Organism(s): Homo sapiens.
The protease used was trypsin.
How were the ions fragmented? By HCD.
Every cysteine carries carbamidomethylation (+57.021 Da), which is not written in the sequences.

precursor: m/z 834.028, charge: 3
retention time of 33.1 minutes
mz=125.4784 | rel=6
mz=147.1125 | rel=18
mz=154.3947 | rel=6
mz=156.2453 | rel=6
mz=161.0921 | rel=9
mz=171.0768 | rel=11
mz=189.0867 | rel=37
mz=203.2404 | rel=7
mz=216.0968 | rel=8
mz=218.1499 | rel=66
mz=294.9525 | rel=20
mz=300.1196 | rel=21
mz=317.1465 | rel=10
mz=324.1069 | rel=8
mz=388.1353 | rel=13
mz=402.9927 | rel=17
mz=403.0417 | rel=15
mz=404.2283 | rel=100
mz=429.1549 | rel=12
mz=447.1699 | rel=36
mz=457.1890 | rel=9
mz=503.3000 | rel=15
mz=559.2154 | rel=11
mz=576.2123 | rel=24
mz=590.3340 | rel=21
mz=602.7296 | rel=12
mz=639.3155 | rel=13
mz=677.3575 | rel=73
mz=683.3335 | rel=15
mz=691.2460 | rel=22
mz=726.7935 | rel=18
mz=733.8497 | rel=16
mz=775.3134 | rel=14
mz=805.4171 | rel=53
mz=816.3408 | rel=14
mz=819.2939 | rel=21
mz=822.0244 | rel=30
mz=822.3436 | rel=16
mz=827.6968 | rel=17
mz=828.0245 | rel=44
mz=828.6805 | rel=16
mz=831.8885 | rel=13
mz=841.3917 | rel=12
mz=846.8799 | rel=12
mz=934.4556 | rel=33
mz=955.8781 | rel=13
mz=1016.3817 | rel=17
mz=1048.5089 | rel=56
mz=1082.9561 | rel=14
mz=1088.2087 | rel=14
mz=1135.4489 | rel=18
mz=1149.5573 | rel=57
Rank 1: STEEEDQGSATSQTNEQSSVWAK selected as M+1 (prob. 90%)
Modifications: none
Elemental formula: C100H155N29O46
Bond coverage: 17 of 22
Taxon: Homo sapiens
Peak identities: {"y1+": 147.1125, "y2+": 218.1499, "y3+": 404.2283, "y4+": 503.3000, "y5+": 590.3340, "y6+": 677.3575, "y7+": 805.4171, "y8+": 934.4556, "y9+": 1048.5089, "y10+": 1149.5573, "y11++": 639.3155, "b2+": 189.0867, "b4+": 447.1699, "b5+": 576.2123, "b6+": 691.2460, "b7+": 819.2939, "b11+": 1135.4489, "y16-H2O++": 831.8885, "y20-NH3++": 1082.9561, "b2-H2O+": 171.0768, "b3-H2O+": 300.1196, "b4-H2O+": 429.1549, "b10-H2O+": 1016.3817, "a2+": 161.0921, "prec-H2O+++": 827.6968, "prec-NH3+++": 828.0245, "int SQ": 216.0968, "int TSQ": 317.1465, "int EEE": 388.1353}